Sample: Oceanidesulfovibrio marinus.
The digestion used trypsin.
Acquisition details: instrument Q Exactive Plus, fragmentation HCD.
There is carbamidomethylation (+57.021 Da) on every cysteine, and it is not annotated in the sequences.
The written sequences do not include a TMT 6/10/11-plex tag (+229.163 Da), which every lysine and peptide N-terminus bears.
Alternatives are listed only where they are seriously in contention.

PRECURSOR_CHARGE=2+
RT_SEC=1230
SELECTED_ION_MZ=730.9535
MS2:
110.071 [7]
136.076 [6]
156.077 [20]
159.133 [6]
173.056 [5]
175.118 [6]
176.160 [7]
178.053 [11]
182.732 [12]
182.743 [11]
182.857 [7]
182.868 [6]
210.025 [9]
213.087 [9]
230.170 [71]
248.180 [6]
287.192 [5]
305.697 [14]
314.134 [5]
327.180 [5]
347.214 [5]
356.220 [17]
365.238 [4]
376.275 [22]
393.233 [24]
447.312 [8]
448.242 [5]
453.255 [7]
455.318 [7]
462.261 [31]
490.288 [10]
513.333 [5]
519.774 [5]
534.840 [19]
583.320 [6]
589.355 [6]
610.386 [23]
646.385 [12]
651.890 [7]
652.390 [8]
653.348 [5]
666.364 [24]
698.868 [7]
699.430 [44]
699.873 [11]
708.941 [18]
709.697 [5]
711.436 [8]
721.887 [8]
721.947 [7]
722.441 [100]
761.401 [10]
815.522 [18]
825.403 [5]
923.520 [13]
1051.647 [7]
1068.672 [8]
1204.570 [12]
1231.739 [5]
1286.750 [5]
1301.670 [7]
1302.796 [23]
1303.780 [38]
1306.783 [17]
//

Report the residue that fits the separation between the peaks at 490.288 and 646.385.
Spacing 156.097 -> arginine (R), residue mass 156.101.

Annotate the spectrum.
y1 376.275
y2 447.312
y6 815.522
y8 1068.672
y8++ 534.840
b1 393.233
b2 490.288
b3 646.385
y8-NH3 1051.647
a1 365.238
prec-H2O++ 721.947
prec-NH3++ 722.441
Y immonium 136.076
intact tag 230.170

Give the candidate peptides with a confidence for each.
YPRPTAVAK
Posterior probability: 95%
Probably mixed in: M(ox)IYGDQAEDPDTPKH (3+), giving y1 156.077, y2 513.333, y3 610.386, b3 653.348, y4 711.436, b5 825.403, y6 923.520